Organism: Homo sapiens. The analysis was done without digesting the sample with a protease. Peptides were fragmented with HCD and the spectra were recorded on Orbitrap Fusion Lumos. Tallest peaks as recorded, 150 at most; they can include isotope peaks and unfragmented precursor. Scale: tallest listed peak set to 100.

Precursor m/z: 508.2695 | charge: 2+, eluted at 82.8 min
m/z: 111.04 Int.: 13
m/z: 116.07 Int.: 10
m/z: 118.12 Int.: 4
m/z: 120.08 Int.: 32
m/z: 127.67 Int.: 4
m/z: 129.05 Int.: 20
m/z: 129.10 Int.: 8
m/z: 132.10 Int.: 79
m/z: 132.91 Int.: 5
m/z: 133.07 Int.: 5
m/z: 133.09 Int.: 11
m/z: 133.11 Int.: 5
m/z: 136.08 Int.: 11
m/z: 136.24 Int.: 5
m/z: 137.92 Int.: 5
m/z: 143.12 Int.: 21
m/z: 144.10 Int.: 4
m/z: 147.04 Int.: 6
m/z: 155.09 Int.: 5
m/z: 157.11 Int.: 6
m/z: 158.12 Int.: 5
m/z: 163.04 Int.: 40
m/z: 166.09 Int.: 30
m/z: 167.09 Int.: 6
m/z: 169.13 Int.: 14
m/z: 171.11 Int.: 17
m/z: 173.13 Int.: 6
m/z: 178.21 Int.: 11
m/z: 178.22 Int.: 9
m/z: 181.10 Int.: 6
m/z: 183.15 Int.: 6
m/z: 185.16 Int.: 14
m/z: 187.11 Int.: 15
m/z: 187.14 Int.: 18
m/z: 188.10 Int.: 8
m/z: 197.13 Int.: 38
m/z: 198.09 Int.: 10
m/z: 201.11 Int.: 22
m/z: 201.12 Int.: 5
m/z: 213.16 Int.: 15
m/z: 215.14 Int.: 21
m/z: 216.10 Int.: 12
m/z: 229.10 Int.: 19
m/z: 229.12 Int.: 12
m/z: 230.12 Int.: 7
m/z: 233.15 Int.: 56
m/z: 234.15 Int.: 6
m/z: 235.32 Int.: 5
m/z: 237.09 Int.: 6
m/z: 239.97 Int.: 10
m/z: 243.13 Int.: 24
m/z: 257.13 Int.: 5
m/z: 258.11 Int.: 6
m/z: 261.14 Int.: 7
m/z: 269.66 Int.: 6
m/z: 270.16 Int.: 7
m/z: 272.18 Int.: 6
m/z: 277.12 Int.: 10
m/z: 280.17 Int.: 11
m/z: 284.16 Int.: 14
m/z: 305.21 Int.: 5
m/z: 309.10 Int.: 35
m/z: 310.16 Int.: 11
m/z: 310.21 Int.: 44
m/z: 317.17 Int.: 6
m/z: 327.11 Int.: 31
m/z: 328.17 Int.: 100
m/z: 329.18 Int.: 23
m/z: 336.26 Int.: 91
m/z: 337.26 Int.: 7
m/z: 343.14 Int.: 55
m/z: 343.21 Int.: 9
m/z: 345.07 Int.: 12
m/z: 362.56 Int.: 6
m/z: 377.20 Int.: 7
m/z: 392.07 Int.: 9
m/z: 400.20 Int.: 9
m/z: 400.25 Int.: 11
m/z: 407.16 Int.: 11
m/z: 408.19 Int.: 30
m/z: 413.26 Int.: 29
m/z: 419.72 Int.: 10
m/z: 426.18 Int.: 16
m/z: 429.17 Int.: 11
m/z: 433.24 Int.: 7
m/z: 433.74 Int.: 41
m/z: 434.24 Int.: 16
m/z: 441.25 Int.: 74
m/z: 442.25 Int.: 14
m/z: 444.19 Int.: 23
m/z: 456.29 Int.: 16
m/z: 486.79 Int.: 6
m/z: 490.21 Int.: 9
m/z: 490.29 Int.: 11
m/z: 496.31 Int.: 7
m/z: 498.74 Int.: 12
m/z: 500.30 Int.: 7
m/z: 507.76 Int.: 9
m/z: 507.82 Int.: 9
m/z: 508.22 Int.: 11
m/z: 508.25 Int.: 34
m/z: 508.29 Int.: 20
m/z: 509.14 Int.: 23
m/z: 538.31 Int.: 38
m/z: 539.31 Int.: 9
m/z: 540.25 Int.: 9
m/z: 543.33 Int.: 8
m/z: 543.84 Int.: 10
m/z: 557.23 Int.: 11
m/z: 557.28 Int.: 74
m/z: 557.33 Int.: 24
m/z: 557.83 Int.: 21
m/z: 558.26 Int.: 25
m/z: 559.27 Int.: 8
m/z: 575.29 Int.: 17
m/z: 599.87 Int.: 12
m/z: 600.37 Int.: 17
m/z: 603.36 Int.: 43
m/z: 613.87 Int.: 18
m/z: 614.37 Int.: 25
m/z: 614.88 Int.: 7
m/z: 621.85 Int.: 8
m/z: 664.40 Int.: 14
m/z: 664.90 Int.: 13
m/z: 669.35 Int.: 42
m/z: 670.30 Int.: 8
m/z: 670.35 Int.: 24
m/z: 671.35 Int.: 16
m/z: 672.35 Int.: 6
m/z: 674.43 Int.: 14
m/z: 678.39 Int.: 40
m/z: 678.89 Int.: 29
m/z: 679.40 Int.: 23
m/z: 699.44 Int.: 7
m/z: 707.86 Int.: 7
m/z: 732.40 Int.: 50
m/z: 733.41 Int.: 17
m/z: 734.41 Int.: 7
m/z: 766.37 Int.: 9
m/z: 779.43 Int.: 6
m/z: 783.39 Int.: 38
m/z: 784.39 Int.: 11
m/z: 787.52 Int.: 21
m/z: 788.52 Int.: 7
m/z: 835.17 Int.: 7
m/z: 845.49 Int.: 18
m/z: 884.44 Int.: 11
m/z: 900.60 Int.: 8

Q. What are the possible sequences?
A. MPVIPMNTI (98%)

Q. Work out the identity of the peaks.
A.
y1 132.10
y2 233.15
y5 575.29
b2 229.10
b3 328.17
b4 441.25
b5 538.31
b6 669.35
b7 783.39
b8 884.44
y2-H2O 215.14
y3-H2O 329.18
y5-H2O 557.28
y5-NH3 558.26
b3-H2O 310.16
a2 201.11
a4 413.26
internal PVI 310.21
internal PMN 343.14
internal PMNT 444.19
y2 iso1 234.15
b4 iso1 442.25
b5 iso1 539.31
y5-NH3 iso1 559.27
b6 iso1 670.35
b7 iso1 784.39

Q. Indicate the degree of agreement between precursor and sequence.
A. Expected m/z 508.2694; deviation +0.2 ppm.

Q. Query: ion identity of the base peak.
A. The peak at m/z 328.17 comes from b3, that is, the first 3 residues (MPV), charge 1+.

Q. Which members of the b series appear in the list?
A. b2, b3, b4, b5, b6, b7 and b8.

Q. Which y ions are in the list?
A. y1, y2 and y5.